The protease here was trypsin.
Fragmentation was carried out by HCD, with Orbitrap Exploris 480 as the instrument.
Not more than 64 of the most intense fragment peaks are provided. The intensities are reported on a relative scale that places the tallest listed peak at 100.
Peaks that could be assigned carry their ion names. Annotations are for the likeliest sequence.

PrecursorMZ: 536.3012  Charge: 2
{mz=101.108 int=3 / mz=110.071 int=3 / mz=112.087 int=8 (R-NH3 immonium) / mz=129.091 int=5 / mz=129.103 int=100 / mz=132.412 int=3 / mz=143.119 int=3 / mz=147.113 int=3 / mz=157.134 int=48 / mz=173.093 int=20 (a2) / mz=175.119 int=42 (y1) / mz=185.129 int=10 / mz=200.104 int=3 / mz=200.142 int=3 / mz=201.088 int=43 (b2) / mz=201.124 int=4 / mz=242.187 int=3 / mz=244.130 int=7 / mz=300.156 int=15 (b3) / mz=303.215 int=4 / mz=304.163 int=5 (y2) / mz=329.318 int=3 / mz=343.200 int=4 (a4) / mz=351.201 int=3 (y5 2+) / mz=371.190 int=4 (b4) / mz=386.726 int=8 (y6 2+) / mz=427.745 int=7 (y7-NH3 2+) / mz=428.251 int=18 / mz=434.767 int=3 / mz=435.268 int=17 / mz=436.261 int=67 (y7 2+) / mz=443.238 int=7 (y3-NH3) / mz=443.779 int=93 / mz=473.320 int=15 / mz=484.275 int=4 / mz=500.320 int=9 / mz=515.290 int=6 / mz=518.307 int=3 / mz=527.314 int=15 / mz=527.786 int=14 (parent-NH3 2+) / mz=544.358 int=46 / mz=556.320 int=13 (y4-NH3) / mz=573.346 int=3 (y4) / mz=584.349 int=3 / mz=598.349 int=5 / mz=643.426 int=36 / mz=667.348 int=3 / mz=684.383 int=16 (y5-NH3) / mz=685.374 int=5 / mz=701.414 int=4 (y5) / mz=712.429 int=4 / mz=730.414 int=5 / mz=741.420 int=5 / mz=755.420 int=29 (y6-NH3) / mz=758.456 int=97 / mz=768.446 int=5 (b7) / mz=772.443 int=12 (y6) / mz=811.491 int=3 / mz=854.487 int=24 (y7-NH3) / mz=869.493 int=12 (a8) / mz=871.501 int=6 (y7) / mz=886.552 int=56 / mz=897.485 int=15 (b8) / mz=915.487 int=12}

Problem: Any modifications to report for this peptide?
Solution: Nope.

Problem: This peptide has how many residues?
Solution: A total of 9 residues.

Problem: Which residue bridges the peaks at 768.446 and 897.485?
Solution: The observed gap, 129.039, agrees with the residue mass of glutamate (E), 129.043.

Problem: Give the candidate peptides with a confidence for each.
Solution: AEVAQLRER
Assignment confidence: 99%
Not ruled out: nothing close
Further peaks fit a co-eluting peptide: AIKDVAGIKR, 2+, precursor 535.84. Ions: b2 185.129, y2 303.215, b4 428.251, y4 473.320, y5 544.358, y6 643.426, y7 758.456, y8 886.552